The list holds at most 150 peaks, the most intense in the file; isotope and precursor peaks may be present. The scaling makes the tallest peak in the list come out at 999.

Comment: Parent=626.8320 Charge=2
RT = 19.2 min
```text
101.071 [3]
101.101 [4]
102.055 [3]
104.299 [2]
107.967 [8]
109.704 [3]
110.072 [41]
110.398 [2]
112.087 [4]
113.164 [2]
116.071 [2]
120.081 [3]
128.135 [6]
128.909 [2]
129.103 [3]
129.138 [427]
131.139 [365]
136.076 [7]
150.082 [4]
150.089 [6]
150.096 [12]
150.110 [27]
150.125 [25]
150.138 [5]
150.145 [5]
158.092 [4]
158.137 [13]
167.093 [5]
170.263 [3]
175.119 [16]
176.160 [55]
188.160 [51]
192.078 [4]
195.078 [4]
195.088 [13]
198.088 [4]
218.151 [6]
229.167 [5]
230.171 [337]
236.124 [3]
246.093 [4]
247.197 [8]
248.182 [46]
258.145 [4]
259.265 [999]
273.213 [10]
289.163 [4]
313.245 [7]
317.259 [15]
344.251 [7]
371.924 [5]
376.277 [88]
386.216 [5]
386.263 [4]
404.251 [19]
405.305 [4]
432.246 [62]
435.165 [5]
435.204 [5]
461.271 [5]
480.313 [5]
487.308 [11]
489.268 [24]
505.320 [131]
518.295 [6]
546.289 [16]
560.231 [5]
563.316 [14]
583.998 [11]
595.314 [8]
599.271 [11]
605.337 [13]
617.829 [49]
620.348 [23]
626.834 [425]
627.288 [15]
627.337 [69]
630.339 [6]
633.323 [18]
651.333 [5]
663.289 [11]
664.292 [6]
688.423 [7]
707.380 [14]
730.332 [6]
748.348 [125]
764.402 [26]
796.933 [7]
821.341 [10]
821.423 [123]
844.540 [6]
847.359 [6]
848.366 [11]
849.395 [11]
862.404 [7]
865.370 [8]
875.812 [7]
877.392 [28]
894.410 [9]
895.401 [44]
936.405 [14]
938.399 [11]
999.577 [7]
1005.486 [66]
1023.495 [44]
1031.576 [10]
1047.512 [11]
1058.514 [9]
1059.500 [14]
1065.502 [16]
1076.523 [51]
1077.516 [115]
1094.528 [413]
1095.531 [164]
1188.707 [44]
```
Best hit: (+229.16)-W(+15.99)GGSDEK(+229.16)
P(correct): 90%
Formula: C49[13C]8H87N11[15N]2O18; Calculated mass: 1251.6501 Da; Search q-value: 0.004; Taxon: Bacillus subtilis; Precursor neutral mass: 1251.649 Da; Residues the ladder does not order: none
Ions assigned:
- imm. E, 102.055
- tag reporter, 128.135
- tag reporter, 129.138
- tag reporter, 131.139
- intact tag, 230.171
- y1, 376.277
- a1, 404.251
- b1, 432.246
- a2, 461.271
- y2-H2O, 487.308
- b2, 489.268
- y2, 505.320
- a3, 518.295
- b3, 546.289
- precursor-H2O^2, 617.829
- y3, 620.348
- precursor^2, 626.834
- precursor^2+i, 627.337
- b4, 633.323
- y4, 707.380
- b5-H2O, 730.332
- b5, 748.348
- y5, 764.402
- y6, 821.423
- a6, 849.395
- b6, 877.392

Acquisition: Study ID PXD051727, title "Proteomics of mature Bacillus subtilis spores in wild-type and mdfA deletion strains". Sampled organism(s): Bacillus subtilis PY79. Sample details: strain: PY79; material: mature spores; extract: high pH reversed-phase peptide fraction; fraction: 3. The proteins underwent trypsin digestion. Spectrometer: Orbitrap Fusion.